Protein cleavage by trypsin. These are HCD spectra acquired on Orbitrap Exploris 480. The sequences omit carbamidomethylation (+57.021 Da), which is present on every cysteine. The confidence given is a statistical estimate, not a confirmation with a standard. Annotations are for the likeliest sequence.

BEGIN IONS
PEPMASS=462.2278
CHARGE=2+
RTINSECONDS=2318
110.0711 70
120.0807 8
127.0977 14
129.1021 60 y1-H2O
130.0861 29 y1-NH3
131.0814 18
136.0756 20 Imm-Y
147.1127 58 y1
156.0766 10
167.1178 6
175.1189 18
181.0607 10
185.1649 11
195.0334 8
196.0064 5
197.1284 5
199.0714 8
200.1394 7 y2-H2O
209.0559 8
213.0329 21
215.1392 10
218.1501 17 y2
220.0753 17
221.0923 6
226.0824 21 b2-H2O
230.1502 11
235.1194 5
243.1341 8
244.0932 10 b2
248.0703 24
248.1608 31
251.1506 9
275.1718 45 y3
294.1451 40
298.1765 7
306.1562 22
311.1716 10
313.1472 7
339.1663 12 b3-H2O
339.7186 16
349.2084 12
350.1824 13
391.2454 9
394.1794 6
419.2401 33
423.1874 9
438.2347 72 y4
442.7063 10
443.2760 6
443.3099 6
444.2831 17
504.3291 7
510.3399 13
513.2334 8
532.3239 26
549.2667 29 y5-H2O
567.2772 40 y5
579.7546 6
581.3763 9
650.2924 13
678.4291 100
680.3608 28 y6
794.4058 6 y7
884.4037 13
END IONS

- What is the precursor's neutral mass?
  M = (m/z − 1.00728) × 2 = 922.441 Da.

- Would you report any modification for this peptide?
  Negative.

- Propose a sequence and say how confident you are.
  1. ENLEYGAK | 0.99